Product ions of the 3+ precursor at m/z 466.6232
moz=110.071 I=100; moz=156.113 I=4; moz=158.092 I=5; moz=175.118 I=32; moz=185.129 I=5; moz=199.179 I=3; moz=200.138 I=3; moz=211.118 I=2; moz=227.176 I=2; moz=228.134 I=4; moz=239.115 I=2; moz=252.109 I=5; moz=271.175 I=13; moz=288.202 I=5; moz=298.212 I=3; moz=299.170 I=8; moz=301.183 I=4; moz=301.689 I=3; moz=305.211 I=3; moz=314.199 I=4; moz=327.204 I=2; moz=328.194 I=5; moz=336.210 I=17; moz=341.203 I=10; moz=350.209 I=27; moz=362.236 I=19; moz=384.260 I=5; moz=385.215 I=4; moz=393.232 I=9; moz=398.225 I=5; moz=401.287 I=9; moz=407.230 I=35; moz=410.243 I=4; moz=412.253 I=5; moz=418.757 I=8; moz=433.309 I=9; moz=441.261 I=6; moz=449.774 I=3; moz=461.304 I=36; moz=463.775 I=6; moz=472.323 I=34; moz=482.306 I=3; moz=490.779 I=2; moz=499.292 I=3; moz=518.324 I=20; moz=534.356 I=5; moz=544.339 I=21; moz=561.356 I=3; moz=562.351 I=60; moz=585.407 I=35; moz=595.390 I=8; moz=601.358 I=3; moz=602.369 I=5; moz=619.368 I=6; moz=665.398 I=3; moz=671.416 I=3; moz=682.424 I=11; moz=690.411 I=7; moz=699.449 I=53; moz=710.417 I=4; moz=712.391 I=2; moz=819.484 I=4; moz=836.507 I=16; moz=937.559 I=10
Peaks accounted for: 175.118 is y1; 288.202 is y2; 401.287 is y3; 472.323 is y4; 585.407 is y5; 699.449 is y6; 836.507 is y7; 418.757 is y7++; 937.559 is y8; 362.236 is b1; 461.304 is b2; 562.351 is b3; 350.209 is b4++; 407.230 is b5++; 463.775 is b6++; 499.292 is b7++; 158.092 is y1-NH3; 271.175 is y2-NH3; 384.260 is y3-NH3; 682.424 is y6-NH3; 819.484 is y7-NH3; 410.243 is y7-NH3++; 544.339 is b3-H2O; 341.203 is b4-H2O++; 398.225 is b5-H2O++; 490.779 is b7-NH3++; 433.309 is a2; 534.356 is a3; 185.129 is IA internal; 199.179 is LL-CO internal; 200.138 is NI-CO internal; 211.118 is TH-CO internal; 227.176 is LL internal; 228.134 is NI internal; 239.115 is TH internal; 252.109 is HN internal; 298.212 is IAL internal; 299.170 is NIA internal; 412.253 is NIAL internal; 110.071 is imm(H)
Rank 1: (tmtpro)-GVTHNIALLR
Assignment confidence: very strong, 99%
Modified residues: a TMTpro tag on the N-terminus
Molecular formula: C56[13C]7H109N17[15N]2O16
Mass error: +0.2 ppm
Share of listed intensity explained: 83%
Taxon: Homo sapiens

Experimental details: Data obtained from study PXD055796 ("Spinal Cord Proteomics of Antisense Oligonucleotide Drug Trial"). The sample was taken from Homo sapiens. Sample details: run type: fraction series; material: spinal cord tissue; extract: high-pH reversed-phase peptide fraction; fraction: 06. Proteins were proteolysed with trypsin. Fragment spectra were generated by HCD and measured on Orbitrap Astral.